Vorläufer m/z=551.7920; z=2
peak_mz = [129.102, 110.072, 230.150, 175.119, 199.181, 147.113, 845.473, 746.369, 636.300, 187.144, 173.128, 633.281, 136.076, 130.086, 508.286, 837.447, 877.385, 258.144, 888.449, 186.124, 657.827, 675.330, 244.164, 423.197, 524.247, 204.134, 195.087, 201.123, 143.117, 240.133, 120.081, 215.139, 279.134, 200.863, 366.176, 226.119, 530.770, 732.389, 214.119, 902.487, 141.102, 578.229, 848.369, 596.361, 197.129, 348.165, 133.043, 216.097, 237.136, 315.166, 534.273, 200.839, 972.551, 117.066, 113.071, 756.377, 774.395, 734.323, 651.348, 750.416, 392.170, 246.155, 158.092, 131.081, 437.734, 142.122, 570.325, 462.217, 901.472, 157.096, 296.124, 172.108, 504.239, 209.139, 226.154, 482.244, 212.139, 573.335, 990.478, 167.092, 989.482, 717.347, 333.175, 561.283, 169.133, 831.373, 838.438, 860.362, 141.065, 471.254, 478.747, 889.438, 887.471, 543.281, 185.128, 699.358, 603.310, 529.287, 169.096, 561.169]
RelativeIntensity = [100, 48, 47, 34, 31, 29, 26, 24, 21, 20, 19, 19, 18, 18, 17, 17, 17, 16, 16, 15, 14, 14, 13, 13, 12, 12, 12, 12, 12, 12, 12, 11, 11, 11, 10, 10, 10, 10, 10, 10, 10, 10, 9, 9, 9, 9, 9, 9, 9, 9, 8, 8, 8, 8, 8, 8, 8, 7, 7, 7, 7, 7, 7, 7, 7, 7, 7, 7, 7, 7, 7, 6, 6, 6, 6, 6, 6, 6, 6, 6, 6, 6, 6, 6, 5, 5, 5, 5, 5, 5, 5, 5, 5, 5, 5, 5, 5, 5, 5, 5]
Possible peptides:
1. LTNVNVEEGK, confident, 99%
Mods: none
Precursor mass error: +2.6 ppm
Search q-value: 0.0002
Protein match: non-specific serine/threonine protein kinase (GEV33_009698, A0A8J6LAL0)
Location: 752-761
Taxon: Tenebrio molitor
Stretches of unproven order: none
Fragment matches:
* 129.102 = y1-H2O
* 130.086 = y1-NH3
* 147.113 = y1
* 186.124 = y2-H2O
* 187.144 = a2
* 197.129 = b2-H2O
* 204.134 = y2
* 215.139 = b2
* 315.166 = y3-H2O
* 333.175 = y3
* 462.217 = y4
* 543.281 = p-NH3^2
* 561.283 = y5
* 675.330 = y6
* 756.377 = y7-H2O
* 774.395 = y7
* 888.449 = y8
* 989.482 = y9
* 990.478 = y9 M+1

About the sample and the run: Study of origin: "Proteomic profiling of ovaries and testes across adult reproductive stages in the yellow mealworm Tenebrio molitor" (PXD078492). Sample species: Tenebrio molitor. The sample: material: ovary; time: 1 days post-eclosion. Protein cleavage by trypsin. The measurements used Q Exactive HF as the mass spectrometer and HCD for fragmentation.